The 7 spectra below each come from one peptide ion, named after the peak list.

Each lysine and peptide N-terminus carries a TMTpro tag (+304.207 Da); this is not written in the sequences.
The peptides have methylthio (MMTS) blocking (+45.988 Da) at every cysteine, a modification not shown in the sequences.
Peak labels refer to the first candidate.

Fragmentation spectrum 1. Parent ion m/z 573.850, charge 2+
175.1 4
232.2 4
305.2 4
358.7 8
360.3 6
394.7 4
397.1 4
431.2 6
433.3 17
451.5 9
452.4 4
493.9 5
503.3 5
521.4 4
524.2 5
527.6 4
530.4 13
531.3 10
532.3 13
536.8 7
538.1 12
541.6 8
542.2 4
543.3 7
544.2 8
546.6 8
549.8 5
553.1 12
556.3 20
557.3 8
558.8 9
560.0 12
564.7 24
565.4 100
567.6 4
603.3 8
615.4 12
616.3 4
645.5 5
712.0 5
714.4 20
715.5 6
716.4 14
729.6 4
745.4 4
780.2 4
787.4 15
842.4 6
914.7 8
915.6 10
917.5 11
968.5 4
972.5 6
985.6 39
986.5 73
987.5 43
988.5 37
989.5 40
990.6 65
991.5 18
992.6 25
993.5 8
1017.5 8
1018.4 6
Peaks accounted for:
y1 175.1
y2 232.2
y3 360.3
y4 431.2
y6 615.4
y7 714.4
b1 433.3
b2 532.3
b3 603.3
b4 716.4
b5 787.4
b6 915.6
b7 972.5
prec-H2O(2+) 564.7
y6 iso1 616.3
y7 iso1 715.5
Proposed peptide: QVALAQGR
Confidence: 99%

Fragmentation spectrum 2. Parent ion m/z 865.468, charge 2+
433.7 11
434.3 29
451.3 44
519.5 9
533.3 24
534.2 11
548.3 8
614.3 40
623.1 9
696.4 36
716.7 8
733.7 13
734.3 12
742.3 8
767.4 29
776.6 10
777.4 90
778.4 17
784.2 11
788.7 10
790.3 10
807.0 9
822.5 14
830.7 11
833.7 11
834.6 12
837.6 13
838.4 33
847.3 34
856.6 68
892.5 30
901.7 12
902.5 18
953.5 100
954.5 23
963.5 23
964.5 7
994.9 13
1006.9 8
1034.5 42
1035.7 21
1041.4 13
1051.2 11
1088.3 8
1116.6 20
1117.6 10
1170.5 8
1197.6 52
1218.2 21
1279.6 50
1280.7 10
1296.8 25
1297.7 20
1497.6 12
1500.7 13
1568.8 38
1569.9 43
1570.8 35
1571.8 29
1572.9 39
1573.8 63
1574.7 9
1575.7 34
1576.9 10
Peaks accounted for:
y1 451.3
y2 614.3
y3 777.4
y4 892.5
y5 963.5
y6 1034.5
y7 1197.6
y8 1296.8
b1 434.3
b2 533.3
b3 696.4
b4 767.4
b5 838.4
b6 953.5
b7 1116.6
b8 1279.6
prec-H2O(2+) 856.6
b2 iso1 534.2
y3 iso1 778.4
b6 iso1 954.5
y5 iso1 964.5
y6 iso1 1035.7
b7 iso1 1117.6
b8 iso1 1280.7
y8 iso1 1297.7
Proposed peptide: EVYAADYYK
Confidence: 99%

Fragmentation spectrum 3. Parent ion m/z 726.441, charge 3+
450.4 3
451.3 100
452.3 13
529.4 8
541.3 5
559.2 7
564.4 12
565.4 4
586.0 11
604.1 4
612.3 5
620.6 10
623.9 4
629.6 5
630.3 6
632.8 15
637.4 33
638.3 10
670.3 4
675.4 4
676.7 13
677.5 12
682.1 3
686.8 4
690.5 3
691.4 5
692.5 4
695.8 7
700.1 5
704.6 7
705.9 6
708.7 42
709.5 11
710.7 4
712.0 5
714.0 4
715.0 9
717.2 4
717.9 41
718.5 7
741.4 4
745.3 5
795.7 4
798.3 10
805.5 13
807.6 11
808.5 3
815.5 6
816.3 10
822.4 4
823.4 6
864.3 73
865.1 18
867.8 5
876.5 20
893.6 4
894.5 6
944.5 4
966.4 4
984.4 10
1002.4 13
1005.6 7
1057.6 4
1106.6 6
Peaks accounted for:
y1 451.3
y2 564.4
y12(2+) 816.3
b6 944.5
b7 1057.6
b8(2+) 586.0
b13(2+) 864.3
b9-H2O(2+) 620.6
b7(2+) or b2-H2O 529.4
y4 or b12(2+) 807.6
y1 iso1 452.3
y2 iso1 565.4
Proposed peptide: EIQPTAILSLDQIK
Confidence: 98%

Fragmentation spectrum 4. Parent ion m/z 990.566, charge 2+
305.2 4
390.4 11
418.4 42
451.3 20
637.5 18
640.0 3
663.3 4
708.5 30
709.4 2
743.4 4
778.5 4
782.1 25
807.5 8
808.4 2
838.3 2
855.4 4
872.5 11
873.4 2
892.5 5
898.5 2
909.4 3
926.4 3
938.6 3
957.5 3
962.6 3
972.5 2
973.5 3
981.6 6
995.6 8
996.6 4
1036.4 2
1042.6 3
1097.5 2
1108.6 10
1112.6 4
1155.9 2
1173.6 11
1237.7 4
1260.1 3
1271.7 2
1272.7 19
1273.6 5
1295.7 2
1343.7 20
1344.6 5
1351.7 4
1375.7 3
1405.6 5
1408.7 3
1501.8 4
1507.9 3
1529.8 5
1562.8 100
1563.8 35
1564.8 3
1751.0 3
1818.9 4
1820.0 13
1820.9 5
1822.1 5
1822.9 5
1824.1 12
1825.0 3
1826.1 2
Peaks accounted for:
y1 451.3
y2 637.5
y3 708.5
y4 807.5
y5 938.6
y6 995.6
y7 1108.6
y8 1237.7
y9 1351.7
y10 1408.7
y12 1562.8
y12(2+) 782.1
b1 418.4
b5 743.4
b6 872.5
b8 1042.6
b9 1173.6
b10 1272.7
b11 1343.7
b12 1529.8
a1 390.4
a7 957.5
prec-H2O(2+) 981.6
y3 iso1 709.4
y4 iso1 808.4
b6 iso1 873.4
y6 iso1 996.6
b10 iso1 1273.6
b11 iso1 1344.6
y12 iso1 1563.8
Proposed peptide: LPGGNEIGMVAWK
Confidence: 99%

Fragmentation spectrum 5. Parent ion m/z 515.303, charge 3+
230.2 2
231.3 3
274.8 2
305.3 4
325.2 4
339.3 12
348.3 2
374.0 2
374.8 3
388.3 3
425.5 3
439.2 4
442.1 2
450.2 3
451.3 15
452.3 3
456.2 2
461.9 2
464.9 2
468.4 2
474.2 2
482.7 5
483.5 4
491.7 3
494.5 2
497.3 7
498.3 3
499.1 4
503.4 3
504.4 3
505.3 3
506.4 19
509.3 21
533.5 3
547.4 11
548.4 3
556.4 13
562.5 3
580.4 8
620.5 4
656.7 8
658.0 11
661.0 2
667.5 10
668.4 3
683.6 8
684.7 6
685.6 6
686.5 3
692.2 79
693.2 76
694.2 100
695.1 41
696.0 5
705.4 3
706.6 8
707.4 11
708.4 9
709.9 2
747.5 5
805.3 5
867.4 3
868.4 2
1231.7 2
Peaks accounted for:
y1 451.3
y2 580.4
y3 667.5
y5 867.4
b3(2+) 339.3
b7(2+) 547.4
y2-H2O 562.5
prec-H2O(3+) 509.3
y1 iso1 452.3
y3 iso1 668.4
Proposed peptide: RSESLSEK
Confidence: 99%

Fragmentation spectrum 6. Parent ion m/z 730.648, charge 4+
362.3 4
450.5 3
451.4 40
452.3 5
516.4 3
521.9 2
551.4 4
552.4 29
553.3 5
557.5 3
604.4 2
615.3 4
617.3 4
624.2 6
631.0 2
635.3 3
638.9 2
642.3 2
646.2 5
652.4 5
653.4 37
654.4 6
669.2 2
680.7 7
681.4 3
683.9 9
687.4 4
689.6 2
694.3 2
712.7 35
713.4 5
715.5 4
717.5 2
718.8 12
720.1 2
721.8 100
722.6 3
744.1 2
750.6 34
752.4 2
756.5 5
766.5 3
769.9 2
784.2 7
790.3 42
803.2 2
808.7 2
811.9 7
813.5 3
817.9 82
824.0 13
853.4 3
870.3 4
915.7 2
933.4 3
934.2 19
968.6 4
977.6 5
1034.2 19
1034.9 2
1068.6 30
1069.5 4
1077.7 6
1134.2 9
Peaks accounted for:
y1 451.4
y2 552.4
y3 653.4
y4 766.5
y11(2+) 717.5
y18(3+) 721.8
b11(2+) 744.1
b15(2+) 934.2
b16(2+) 977.6
b17(2+) 1034.2
b18(2+) 1077.7
b18(3+) 718.8
b19(2+) 1134.2
b20(3+) 790.3
b18-H2O(2+) 1068.6
y1 iso1 452.3
y2 iso1 553.3
y3 iso1 654.4
Proposed peptide: EGHEDVAAFLLDHGASLSITTK
Confidence: 99%

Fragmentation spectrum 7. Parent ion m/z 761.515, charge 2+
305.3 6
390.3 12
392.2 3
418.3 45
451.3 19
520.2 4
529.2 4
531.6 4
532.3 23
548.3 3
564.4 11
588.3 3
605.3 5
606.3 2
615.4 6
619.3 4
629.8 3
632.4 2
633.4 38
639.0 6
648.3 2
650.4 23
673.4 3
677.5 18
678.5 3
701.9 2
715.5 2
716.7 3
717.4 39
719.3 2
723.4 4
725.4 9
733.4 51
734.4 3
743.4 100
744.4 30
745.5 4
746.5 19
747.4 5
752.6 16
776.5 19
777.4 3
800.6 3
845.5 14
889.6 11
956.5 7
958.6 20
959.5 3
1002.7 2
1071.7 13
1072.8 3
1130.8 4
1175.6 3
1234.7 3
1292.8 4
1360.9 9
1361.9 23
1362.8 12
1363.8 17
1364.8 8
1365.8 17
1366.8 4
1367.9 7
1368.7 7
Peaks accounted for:
y1 451.3
y2 564.4
y3 677.5
y4 776.5
y5 889.6
y6 1002.7
y7 1130.8
b1 392.2
b2 520.2
b3 633.4
b4 746.5
b5 845.5
b6 958.6
b7 1071.7
b3-H2O 615.4
a3 605.3
prec-H2O(2+) 752.6
y3 iso1 678.5
b4 iso1 747.4
y4 iso1 777.4
b6 iso1 959.5
b7 iso1 1072.8
Proposed peptide: SQLIVLLK
Confidence: 99%

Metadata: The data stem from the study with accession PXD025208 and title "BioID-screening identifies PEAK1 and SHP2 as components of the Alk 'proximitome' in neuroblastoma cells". Biological source: Homo sapiens. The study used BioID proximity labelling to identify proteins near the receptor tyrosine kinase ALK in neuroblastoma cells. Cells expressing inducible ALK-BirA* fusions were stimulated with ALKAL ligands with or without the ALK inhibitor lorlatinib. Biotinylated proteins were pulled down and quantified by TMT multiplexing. Recorded for this sample: strain: neuroblastoma cell line expressing inducible ALK-BirA*; material: cells; extract: streptavidin pull-down of biotinylated proteins. The protease used was trypsin. Mass spectrometer: Orbitrap Fusion Lumos. Fragmentation method: CID. Fragment m/z values are accurate only to about 0.5.